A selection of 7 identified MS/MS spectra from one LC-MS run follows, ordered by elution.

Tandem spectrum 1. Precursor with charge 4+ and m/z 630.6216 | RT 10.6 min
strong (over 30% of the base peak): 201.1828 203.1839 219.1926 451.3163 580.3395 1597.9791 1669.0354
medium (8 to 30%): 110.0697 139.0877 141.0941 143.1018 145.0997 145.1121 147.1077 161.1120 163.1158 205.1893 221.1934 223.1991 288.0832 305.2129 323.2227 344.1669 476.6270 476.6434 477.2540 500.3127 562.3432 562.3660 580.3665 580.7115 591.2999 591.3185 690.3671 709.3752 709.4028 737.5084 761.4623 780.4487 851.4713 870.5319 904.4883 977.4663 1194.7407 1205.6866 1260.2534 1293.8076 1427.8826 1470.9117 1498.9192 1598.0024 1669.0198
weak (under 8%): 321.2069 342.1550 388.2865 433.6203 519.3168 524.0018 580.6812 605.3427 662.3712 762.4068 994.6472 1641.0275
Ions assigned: 451.32 (y1), 580.37 (y2), 709.40 (y3), 780.45 (y4), 851.47 (y5), 737.51 (b1), 433.62 (b3 3+), 1427.88 (b4), 476.64 (b4 3+), 1498.92 (b5), 500.31 (b5 3+), 1598.00 (b6), 1669.04 (b7), 870.53 (b8 2+), 562.34 (y2-H2O), 904.49 (y6-H2O), 1641.03 (a7), 1260.25 (precursor 2+), 305.21 (intact tag)
Candidate: (itraq8)-K(itraq8)K(itraq8)EEAVAAAEEK(itraq8)
How sure: 99%
Competing matches: none in contention
Cleavages seen: 10 of 11
Order not shown by the fragments: K2-E3

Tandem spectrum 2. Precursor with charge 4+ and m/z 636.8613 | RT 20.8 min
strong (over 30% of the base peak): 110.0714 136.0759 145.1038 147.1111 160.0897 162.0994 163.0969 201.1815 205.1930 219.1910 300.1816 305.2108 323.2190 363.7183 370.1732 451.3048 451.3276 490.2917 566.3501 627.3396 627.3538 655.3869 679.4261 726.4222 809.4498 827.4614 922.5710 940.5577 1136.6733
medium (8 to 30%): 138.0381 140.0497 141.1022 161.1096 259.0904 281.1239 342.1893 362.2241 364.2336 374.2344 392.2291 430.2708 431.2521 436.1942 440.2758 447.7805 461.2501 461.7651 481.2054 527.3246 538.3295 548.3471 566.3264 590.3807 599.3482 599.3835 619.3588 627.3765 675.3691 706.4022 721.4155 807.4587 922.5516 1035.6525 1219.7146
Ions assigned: 566.35 (y2), 679.43 (y3), 490.29 (b2), 627.35 (b3), 726.42 (b4), 363.72 (b4 2+), 827.46 (b5), 940.56 (b6), 527.32 (b7 2+), 809.45 (b5-H2O), 922.55 (b6-H2O), 461.77 (b6-H2O 2+), 1136.67 (b8-H2O), 619.36 (b9-H2O 2+), 599.35 (a3), 370.17 (int. PSNA), 110.07 (immonium H)
Candidate: (itraq8)-GQHVTILTTPSNAQLLDK(itraq8)
How sure: 90%
Competing matches: none in contention
Cleavages seen: 8 of 17
Order not shown by the fragments: G1-Q2, T8-L15, D17-K18

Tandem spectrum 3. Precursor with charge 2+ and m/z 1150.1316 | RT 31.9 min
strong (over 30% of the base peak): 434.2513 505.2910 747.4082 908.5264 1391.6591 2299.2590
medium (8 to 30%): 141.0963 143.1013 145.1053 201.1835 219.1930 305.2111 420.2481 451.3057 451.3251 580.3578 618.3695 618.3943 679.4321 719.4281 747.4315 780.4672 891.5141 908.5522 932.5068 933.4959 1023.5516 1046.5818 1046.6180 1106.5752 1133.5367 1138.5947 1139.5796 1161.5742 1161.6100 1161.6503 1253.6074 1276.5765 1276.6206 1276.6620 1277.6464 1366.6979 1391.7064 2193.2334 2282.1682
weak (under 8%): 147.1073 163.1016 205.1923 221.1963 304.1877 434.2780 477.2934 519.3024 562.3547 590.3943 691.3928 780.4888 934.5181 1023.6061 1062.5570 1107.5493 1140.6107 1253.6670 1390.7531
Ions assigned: 451.33 (y1), 580.36 (y2), 679.43 (y3), 519.30 (b2), 691.39 (b4), 1062.56 (b7), 1390.75 (b10), 562.35 (y2-H2O), 891.51 (y5-H2O), 2299.26 (precursor), 305.21 (intact tag)
Candidate: (itraq8)-DVTAIEELSQTEVEK(itraq8)
How sure: 90%
Competing matches: none in contention
Cleavages seen: 7 of 14
Source protein: Proton pump-interactor (Ahy_B08g092608, A0A444Y454)
Order not shown by the fragments: D1-V2, T3-A4, I5-E7, L8-Q10, T11-E12

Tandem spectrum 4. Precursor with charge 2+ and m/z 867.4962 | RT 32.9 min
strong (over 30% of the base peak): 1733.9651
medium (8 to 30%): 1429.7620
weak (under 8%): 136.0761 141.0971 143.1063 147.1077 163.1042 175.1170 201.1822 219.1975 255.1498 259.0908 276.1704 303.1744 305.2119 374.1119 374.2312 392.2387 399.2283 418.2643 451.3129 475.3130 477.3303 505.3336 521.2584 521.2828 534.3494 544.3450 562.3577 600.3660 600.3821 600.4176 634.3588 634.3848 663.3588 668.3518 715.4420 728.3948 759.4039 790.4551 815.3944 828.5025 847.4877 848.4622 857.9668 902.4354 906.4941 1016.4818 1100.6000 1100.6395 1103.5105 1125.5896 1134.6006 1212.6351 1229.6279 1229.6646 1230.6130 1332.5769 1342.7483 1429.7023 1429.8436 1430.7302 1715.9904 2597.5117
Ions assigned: 175.12 (y1), 303.17 (y2), 600.38 (y5), 828.50 (y7), 1100.60 (y10), 1229.66 (y11), 1342.75 (y12), 392.24 (b1), 505.33 (b2), 634.36 (b3), 906.49 (b6), 1134.60 (b8), 399.23 (y3-NH3), 1212.64 (y11-NH3), 663.36 (y12-NH3 2+), 477.33 (a2), 1733.97 (precursor), 305.21 (intact tag)
Candidate: (itraq8)-SLEGTNLDALLQR
How sure: 99%
Competing matches: none in contention
Cleavages seen: 7 of 12
Order not shown by the fragments: G4-N6, L7-D8, A9-L11

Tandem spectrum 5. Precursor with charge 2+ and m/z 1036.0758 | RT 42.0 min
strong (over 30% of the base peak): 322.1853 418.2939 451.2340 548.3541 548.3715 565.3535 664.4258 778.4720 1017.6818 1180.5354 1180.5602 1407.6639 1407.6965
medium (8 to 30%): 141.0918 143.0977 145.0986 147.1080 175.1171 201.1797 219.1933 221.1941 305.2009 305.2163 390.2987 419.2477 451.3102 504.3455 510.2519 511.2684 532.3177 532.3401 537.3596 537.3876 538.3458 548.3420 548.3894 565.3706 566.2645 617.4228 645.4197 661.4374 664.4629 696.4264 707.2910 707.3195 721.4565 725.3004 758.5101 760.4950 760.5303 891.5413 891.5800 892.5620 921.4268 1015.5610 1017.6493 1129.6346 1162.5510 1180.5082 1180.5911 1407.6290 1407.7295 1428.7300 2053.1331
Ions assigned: 175.12 (y1), 322.19 (y2), 451.23 (y3), 566.26 (y4), 1180.56 (y10), 1407.66 (y13), 418.29 (b1), 565.37 (b2), 664.43 (b3), 721.46 (b4), 778.47 (b5), 891.54 (b6), 1162.55 (y10-H2O), 390.30 (a1), 537.36 (a2)
Candidate: (itraq8)-IFVGGIPSTVTEDEFR
How sure: 99%
Competing matches: none in contention
Cleavages seen: 10 of 15
Source protein: RRM domain-containing protein (Ahy_B05g074493, A0A444YZC7)
Order not shown by the fragments: P7-E12

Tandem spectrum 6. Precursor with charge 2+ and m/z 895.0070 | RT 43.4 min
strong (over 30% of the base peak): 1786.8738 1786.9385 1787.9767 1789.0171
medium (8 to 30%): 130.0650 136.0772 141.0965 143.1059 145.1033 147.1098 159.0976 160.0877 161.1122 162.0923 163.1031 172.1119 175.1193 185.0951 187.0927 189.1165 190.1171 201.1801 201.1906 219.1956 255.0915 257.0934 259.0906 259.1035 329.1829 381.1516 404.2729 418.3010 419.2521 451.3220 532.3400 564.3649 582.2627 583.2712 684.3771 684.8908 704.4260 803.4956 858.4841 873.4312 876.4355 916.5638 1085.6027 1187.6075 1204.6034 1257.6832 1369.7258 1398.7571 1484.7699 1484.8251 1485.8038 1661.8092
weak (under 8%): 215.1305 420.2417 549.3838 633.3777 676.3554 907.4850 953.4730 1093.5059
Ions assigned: 175.12 (y1), 873.43 (y7), 1257.68 (y11), 419.25 (b1), 532.34 (b2), 633.38 (b3), 704.43 (b4), 803.50 (b5), 916.56 (b6), 136.08 (immonium Y)
Candidate: (itraq8)-NITAVIPYFGYAR
How sure: 90%
Competing matches: none in contention
Cleavages seen: 7 of 12
Order not shown by the fragments: P7-A12

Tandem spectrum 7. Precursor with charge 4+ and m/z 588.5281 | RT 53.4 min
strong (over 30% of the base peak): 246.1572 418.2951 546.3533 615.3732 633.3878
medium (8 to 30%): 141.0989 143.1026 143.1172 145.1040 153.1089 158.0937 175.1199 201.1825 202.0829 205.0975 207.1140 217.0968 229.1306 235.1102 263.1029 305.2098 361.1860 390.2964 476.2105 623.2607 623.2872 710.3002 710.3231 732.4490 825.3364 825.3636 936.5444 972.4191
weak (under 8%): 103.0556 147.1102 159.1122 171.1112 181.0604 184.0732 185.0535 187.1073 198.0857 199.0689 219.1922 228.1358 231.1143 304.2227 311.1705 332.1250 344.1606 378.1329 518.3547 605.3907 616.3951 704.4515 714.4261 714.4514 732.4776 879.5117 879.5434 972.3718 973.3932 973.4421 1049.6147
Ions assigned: 175.12 (y1), 246.16 (y2), 361.19 (y3), 476.21 (y4), 623.29 (y5), 710.30 (y6), 825.34 (y7), 972.42 (y8), 418.30 (b1), 546.35 (b2), 633.39 (b3), 732.45 (b4), 879.51 (b5), 936.54 (b6), 1049.61 (b7), 158.09 (y1-NH3), 229.13 (y2-NH3), 344.16 (y3-NH3), 615.37 (b3-H2O), 714.45 (b4-H2O), 390.30 (a1), 518.35 (a2), 605.39 (a3), 143.12 (int. GL-CO), 159.11 (int. SV-CO), 171.11 (int. GL), 184.07 (int. NS-H2O), 187.11 (int. SV), 202.08 (int. NS), 205.10 (int. FG), 228.14 (int. LN), 263.10 (int. FD), 305.21 (intact tag)
Candidate: (itraq8)-LQSVFGLNSEFDSFDDAR
How sure: 99%
Competing matches: none in contention
Cleavages seen: 15 of 17
Order not shown by the fragments: N8-E10

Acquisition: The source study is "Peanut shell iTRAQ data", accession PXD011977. The sample material stems from Arachis hypogaea. Recorded for this sample: run type: fraction series; material: shell; extract: high-pH reversed-phase peptide fraction; itraq channels: mixed treatment conditions. The digesting enzyme was trypsin. MS instrument: TripleTOF 5600.